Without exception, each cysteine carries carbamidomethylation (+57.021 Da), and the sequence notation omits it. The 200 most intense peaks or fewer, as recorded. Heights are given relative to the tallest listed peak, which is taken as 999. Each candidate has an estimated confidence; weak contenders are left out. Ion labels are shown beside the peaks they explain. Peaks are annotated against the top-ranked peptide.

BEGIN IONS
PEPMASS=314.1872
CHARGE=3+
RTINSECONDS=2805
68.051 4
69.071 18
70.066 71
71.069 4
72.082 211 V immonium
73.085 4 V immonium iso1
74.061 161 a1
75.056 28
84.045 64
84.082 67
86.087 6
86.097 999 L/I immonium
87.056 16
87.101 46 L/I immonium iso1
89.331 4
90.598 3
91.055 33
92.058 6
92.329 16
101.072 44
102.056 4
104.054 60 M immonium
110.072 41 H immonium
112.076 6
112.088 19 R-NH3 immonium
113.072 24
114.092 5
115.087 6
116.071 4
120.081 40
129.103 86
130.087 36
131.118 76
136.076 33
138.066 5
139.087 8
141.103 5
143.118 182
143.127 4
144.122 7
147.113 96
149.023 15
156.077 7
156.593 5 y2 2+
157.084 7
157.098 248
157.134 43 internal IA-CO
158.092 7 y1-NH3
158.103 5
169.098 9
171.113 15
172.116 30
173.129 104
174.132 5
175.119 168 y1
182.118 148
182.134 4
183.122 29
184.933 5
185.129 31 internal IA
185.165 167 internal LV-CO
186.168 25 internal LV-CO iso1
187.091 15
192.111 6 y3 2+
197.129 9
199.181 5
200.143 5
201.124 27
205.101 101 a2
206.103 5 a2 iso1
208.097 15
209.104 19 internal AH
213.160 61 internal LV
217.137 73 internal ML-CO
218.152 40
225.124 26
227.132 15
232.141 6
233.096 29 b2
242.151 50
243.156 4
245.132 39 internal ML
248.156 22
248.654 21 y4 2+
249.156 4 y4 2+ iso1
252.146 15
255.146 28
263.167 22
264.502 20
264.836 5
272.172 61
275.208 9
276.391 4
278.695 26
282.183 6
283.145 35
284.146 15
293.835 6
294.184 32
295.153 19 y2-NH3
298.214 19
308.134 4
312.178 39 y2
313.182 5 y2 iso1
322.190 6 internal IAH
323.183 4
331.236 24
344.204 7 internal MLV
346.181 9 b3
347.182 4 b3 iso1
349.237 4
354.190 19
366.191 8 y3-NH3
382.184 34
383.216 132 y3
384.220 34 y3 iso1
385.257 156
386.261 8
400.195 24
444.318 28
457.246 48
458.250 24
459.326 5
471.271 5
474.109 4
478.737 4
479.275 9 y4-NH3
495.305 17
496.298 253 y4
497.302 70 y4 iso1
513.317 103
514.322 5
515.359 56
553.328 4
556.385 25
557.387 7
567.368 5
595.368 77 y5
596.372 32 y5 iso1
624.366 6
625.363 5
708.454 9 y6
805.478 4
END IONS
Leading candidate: TMLVIAHR
Confidence: 0.99
Modified residues: none
Calculated monoisotopic mass: 939.5324 Da
Mass error: +7.8 ppm
Intensity explained: 52%
Bonds covered: 6 of 7
Protein match: Antigen peptide transporter 2 (Tap2, P36371)
Residues: 654-661
Taxon: Mus musculus
Precursor neutral mass: 939.540 Da
Stretches of unproven order: T1-M2

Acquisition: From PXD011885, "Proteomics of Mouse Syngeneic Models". The sample analysed here came from Mus musculus. Conditions of this sample: strain: A20; tumor type: B cell lymphoma; extract: membrane-enriched fraction. The proteins had been digested by trypsin. Measured on Q Exactive (HCD).